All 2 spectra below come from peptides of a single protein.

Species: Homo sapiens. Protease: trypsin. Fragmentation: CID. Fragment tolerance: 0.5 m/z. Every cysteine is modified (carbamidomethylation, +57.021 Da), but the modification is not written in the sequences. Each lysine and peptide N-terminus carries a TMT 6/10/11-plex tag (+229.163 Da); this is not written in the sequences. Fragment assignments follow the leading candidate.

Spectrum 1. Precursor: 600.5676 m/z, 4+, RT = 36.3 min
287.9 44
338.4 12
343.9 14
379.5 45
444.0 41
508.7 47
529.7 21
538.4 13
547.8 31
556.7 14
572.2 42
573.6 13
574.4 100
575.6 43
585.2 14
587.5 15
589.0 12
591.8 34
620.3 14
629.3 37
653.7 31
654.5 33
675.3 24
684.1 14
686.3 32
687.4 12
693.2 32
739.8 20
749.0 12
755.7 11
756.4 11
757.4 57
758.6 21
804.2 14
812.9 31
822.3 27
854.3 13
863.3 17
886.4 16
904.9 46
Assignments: {"y(3)": 574.4, "b(7) or y(11)++": 757.4, "b(9)++": 508.7, "y(3)++": 287.9, "b(10)++ or b(4)": 572.2, "b(5)": 629.3, "y(10)++": 693.2, "b(6)": 686.3, "b(11)++": 653.7, "b(14)++": 812.9, "y(12)++": 822.3, "y(4)": 675.3, "b(15)++": 863.3, "b(8)": 886.4, "y(10)-H2O++": 684.1, "b(6) iso1": 687.4, "y(4)++": 338.4, "b(13)++": 755.7}
Best candidate: AAEAGGAEEQYGFLTTPTK, 0.99

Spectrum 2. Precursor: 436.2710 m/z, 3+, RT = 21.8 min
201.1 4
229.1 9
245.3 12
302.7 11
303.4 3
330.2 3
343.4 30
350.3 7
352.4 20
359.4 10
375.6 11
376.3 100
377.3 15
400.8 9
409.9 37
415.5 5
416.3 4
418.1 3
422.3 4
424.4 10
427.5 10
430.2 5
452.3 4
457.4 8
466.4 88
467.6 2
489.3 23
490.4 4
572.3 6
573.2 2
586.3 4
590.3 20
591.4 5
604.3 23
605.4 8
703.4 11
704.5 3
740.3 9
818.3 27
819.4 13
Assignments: {"y(1)": 376.3, "b(7)++": 466.4, "y(5)++ or b(6)++": 409.9, "b(5)-H2O++": 343.4, "b(6) or y(5)": 818.3, "y(2) or b(3)": 489.3, "y(3)": 604.3, "b(4)": 590.3, "b(5)++": 352.4, "y(1) iso1": 377.3, "y(2)++ or b(3)++": 245.3, "y(3)++": 302.7, "b(5)": 703.4, "y(4)++": 359.4, "b(6)-H2O++ or y(5)-H2O++": 400.8, "y(3) iso1": 605.4, "b(7)-H2O++": 457.4, "y(4)-H2O++": 350.3, "b(4)-H2O": 572.3, "b(4) iso1": 591.4, "y(3)-H2O": 586.3, "b(5) iso1": 704.5, "b(4)-H2O iso1": 573.2}
Best candidate: ASTTLDIK, 0.99

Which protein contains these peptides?
Microtubule-associated protein 1B (MAP1B, P46821).